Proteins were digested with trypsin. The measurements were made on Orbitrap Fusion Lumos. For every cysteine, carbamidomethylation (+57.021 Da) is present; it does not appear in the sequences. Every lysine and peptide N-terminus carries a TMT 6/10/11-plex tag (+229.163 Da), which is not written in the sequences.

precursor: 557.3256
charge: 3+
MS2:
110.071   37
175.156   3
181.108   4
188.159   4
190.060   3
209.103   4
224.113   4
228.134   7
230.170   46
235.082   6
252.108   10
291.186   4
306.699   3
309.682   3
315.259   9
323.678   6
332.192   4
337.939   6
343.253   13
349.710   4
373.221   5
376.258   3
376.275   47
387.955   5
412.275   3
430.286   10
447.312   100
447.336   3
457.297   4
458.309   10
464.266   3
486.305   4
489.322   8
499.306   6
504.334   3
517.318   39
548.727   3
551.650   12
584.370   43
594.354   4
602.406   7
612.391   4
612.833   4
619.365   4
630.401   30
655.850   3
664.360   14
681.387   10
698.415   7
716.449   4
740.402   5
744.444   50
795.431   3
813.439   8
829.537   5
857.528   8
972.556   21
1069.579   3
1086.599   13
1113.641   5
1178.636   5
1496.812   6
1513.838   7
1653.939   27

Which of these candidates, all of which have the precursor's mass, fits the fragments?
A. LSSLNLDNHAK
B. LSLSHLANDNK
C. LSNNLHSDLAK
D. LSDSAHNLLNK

Candidate A.

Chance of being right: 99%
Ions assigned: 110.071 = imm H | 181.108 = internal HA-CO | 209.103 = internal HA | 224.113 = internal NH-CO | 228.134 = internal LN | 230.170 = tag ion | 252.108 = internal NH | 315.259 = a1 | 343.253 = b1 | 349.710 = y4 2+ | 376.275 = y1 | 412.275 = b2-H2O | 430.286 = b2 | 447.312 = y2 | 489.322 = a3 | 499.306 = b3-H2O | 517.318 = b3 | 551.650 = precursor-NH3 3+ | 584.370 = y3 | 602.406 = a4 | 612.391 = b4-H2O | 630.401 = b4 | 655.850 = y10-NH3 2+ | 664.360 = y10 2+ | 681.387 = y4-NH3 | 698.415 = y4 | 716.449 = a5 | 744.444 = b5 | 795.431 = y5-H2O | 813.439 = y5 | 829.537 = a6 | 857.528 = b6 | 972.556 = b7 | 1069.579 = b8-NH3 | 1086.599 = b8